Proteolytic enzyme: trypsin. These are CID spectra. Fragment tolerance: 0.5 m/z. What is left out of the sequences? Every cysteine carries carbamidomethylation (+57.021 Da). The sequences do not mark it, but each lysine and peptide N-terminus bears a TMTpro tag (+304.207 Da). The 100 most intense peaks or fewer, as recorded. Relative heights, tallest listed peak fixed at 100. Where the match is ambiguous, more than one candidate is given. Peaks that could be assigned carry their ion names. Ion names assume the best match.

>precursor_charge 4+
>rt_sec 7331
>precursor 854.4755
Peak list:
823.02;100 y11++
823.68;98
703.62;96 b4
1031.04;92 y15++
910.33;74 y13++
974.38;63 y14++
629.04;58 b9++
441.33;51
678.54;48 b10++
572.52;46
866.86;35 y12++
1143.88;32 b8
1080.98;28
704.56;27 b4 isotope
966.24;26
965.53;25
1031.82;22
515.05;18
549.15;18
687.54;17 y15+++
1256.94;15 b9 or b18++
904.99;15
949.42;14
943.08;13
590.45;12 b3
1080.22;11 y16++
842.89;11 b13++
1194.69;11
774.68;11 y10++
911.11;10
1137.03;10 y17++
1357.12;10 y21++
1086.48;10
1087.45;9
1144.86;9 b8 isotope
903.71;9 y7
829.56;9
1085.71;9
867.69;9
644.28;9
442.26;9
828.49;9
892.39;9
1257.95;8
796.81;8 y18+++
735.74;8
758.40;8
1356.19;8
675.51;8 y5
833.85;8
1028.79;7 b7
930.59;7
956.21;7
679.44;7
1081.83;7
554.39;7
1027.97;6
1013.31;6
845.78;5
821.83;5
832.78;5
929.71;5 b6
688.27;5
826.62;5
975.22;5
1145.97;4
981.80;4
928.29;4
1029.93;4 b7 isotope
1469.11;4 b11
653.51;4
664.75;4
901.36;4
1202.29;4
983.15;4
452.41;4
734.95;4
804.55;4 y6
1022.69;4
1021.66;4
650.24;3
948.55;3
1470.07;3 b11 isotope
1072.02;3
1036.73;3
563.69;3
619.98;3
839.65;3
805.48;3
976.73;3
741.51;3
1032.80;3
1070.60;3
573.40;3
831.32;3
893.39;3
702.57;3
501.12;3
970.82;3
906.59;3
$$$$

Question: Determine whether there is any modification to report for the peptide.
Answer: None.

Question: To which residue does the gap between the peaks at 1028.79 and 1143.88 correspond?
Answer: The match is aspartate (D): gap 115.09, residue mass 115.03.

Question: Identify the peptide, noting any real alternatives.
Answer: GLDIPEVDLVIQSSPPKDVESYIHR (0.99)

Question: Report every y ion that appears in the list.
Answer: y5, y6, y7, y10, y11, y12, y13, y14, y15, y16, y17, y18 and y21.